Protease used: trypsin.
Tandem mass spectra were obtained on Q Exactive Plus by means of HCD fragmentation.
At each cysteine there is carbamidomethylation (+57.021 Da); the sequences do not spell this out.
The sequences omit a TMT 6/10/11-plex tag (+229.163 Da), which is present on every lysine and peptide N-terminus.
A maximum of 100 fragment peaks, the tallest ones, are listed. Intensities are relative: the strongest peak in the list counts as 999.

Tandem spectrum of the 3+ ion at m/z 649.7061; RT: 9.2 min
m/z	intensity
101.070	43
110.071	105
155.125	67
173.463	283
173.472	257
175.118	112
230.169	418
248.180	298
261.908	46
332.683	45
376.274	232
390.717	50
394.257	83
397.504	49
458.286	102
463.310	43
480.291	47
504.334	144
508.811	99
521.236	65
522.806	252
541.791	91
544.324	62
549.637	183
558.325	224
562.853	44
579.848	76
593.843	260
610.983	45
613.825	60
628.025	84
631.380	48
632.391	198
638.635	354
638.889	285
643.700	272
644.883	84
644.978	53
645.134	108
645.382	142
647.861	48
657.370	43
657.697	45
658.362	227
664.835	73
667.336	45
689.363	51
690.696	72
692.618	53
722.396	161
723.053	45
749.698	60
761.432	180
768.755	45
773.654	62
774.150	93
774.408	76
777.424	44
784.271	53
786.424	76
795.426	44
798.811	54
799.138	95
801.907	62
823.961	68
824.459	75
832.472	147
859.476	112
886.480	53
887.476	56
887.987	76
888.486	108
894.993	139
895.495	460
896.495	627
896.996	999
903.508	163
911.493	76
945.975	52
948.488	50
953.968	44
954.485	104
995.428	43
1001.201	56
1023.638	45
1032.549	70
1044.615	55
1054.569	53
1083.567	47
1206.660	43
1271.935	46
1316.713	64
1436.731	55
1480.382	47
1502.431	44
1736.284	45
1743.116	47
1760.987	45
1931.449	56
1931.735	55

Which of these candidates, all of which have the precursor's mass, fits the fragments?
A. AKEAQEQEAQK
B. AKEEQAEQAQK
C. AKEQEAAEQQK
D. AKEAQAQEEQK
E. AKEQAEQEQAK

Best fit: C
Ion types: b and y; matched: 8 for A, 11 for B, 17 for C, 6 for D and 8 for E.

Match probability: 0.99
Fragment assignments:
| m/z | ion |
|---|---|
| 101.07 | imm(Q) |
| 230.17 | whole tag |
| 376.27 | y_1 |
| 394.26 | b_3^2 |
| 458.29 | b_4^2 |
| 504.33 | y_2 |
| 522.81 | b_5^2 |
| 549.64 | y_10^3 |
| 558.33 | b_6^2 |
| 593.84 | b_7^2 |
| 632.39 | y_3 |
| 643.70 | prec-18^3 |
| 658.36 | b_8^2 |
| 722.40 | b_9^2 |
| 761.43 | y_4 |
| 777.42 | b_10-18^2 |
| 786.42 | b_10^2 |
| 823.96 | y_10^2 |
| 824.46 | y_10^2 M+1 |
| 832.47 | y_5 |
| 886.48 | y_6-17 |
| 887.48 | y_6-17 M+1 |
| 903.51 | y_6 |
| 1032.55 | y_7 |
| 1044.62 | b_5 |